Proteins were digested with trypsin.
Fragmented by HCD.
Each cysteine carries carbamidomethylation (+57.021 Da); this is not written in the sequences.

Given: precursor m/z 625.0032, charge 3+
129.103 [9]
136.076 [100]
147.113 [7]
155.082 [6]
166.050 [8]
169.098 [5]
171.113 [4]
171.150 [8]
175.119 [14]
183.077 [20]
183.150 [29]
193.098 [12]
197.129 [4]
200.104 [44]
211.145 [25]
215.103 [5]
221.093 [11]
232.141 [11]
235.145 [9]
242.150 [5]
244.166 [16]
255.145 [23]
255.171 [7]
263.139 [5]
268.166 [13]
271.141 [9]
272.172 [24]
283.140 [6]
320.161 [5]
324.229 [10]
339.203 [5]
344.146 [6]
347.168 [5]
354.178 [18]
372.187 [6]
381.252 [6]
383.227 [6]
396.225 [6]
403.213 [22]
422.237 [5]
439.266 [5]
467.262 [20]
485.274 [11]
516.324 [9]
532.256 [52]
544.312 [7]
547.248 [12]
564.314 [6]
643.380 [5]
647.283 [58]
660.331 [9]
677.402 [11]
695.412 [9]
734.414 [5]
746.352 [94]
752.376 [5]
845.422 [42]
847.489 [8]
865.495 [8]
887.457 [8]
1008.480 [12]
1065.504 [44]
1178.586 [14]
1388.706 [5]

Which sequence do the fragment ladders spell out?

A neutral mass of 1871.988 Da follows from the precursor at m/z 625.0032 with charge 3+.

y series | from C-terminus | start H2O + H+ (19.018):
y1 175.119: +156.101 = R
y2 272.172: +97.053 = P
y3 403.213: +131.041 = M
y4 532.256: +129.043 = E
y5 647.283: +115.027 = D
y6 746.352: +99.069 = V
y7 845.422: +99.070 = V
y8 1008.480: +163.058 = Y
y9 1065.504: +57.024 = G
y10 1178.586: +113.082 = L/I
Last y ion to whole peptide (MH+): 694.41 = residues not identified by this step

b ions in order from the N-terminus, measured from a proton (1.007):
b2 200.104: +199.097 = a gap (could be A + Q, in either order)
b3 271.141: +71.037 = A
b4 372.187: +101.046 = T
b5 485.274: +113.087 = L/I
b7 695.412: +210.138 = a gap (could be L/I + P, in either order)

That gives [199.097 Da]ATL[210.138 Da]LGYVVDEMPR; these steps do not settle the rest. L = Leu or Ile.

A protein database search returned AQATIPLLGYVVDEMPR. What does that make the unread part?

Gap 199.097 -> AQ (199.096)
Gap 210.138 -> PL (210.137)
Calculated mass 1871.982 Da; observed 1871.988 Da.

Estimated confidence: almost certain, 99%
Annotation:
136.076	immonium Y
171.113	internal LG
175.119	y1+
183.077	b2-NH3+
183.150	internal IP-CO
193.098	internal GY-CO
200.104	b2+
211.145	internal IP
215.103	internal VD
221.093	internal GY
235.145	internal YV-CO
255.145	y2-NH3+
263.139	internal YV
271.141	b3+
272.172	y2+
320.161	internal GYV
324.229	internal IPL
344.146	internal VDE
354.178	b4-H2O+
372.187	b4+
381.252	internal PLLG
383.227	internal ATIP
403.213	y3+
467.262	b5-H2O+
485.274	b5+
532.256	y4+
544.312	internal PLLGY
564.314	b6-H2O+
643.380	internal PLLGYV
647.283	y5+
677.402	b7-H2O+
695.412	b7+
746.352	y6+
845.422	y7+
1008.480	y8+
1065.504	y9+
1178.586	y10+